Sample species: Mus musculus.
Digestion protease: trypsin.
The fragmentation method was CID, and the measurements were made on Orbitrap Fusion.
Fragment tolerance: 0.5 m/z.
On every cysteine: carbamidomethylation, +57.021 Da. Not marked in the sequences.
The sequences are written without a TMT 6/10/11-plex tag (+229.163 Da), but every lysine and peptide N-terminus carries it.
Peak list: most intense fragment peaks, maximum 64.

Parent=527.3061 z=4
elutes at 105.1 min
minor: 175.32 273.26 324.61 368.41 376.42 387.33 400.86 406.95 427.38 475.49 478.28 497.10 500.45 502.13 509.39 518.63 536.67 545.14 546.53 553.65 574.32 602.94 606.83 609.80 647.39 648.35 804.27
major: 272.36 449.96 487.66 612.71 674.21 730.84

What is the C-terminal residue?
The residue is arginine (R).

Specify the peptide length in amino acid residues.
The peptide is 16 residues long.

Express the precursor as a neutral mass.
(m/z − 1.00728) × 4 = 2105.195 Da.

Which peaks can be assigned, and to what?
- y2 +PR, 272.36
- y4 +ID, 500.45
- y5 +F, 647.39
- y5++, 324.61
- y8++ +QEI, 509.39
- b10++, 674.21
- b10+++, 449.96
- b11++ +I, 730.84
- b11+++, 487.66
- b12++ +F, 804.27
- b13+++ +I, 574.32
- b14+++ +D, 612.71
- y5 M+1, 648.35

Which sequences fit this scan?
ARPVLHVSQEIFIDPR, near certain

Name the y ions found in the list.
y2, y4, y5 and y8.

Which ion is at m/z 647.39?
m/z 647.39 is due to y5, that is, the last 5 residues (FIDPR), charge 1+.

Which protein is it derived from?
Integrin alpha-7 (Itga7, Q61738), residues 515 to 530.